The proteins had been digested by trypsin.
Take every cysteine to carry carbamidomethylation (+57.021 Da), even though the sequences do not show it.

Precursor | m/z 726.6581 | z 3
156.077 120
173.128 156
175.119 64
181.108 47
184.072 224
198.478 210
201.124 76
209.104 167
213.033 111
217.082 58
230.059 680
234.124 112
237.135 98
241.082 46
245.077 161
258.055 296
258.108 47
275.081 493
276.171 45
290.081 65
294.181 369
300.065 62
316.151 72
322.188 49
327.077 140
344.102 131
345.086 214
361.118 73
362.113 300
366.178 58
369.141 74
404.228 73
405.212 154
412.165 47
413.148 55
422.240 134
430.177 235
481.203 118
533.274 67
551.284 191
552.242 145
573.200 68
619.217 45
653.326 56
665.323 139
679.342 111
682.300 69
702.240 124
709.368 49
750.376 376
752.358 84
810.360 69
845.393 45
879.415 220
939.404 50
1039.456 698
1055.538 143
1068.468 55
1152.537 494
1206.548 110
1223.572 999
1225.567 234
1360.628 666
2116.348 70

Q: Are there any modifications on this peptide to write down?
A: Nope.

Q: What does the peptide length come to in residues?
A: 18 amino acid residues.

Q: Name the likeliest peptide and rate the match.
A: CNSLDEVHALCEAQEQFK
Reliability: almost certain, 99%

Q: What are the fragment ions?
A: {"1223.572": "y10", "1039.456": "y8", "1360.628": "y11", "1152.537": "y9", "275.081": "b2", "750.376": "y6", "294.181": "y2", "362.113": "b3", "258.055": "b2-NH3", "879.415": "y7", "345.086": "b3-NH3", "551.284": "y4", "209.104": "HA internal", "245.077": "DE internal", "173.128": "SL-CO internal", "405.212": "y3-NH3", "422.240": "y3", "344.102": "b3-H2O", "702.240": "b6-NH3", "481.203": "DEVH internal", "679.342": "y5", "1206.548": "y10-NH3", "237.135": "VH internal", "201.124": "SL internal", "361.118": "CEA internal", "404.228": "y3-H2O", "316.151": "SLD internal", "573.200": "b5-NH3", "533.274": "y4-H2O", "290.081": "CE internal", "217.082": "DE-CO internal", "366.178": "EVH internal", "322.188": "HAL internal", "258.108": "QE internal", "181.108": "HA-CO internal", "276.171": "y2-H2O"}

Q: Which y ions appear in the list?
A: y2, y3, y4, y5, y6, y7, y8, y9, y10 and y11.